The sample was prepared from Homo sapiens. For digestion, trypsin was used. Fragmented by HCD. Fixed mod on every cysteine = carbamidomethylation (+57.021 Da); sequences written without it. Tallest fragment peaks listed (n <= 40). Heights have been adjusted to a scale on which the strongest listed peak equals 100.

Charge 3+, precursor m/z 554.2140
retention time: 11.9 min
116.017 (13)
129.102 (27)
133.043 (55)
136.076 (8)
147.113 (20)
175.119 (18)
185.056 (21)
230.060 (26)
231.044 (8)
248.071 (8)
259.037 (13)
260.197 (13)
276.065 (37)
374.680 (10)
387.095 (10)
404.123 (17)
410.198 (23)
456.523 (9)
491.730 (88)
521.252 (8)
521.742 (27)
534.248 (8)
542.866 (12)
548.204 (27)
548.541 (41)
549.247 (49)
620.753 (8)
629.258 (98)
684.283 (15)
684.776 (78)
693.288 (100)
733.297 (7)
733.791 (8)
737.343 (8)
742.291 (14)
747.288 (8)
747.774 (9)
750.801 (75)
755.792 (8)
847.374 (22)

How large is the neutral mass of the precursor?
1659.620 Da [(m/z − 1.00728) × 3].

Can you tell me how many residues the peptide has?
Residue count: 12.

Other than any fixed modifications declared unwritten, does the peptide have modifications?
No, none to report.

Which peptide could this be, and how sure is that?
CDQCDYACRQER
Probability correct: 99%
Alternatives: none close

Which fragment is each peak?
175.119: y1, 374.680: y5^2+, 410.198: y6^2+, 491.730: y7^2+, 549.247: y8^2+, 629.258: y9^2+, 693.288: y10^2+, 750.801: y11^2+, 276.065: b2, 404.123: b3, 684.283: y10-18^2+, 684.776: y10-17^2+, 742.291: y11-17^2+, 387.095: b3-17, 133.043: a1, 248.071: a2, 548.541: parent-17^3+, 136.076: imm. Y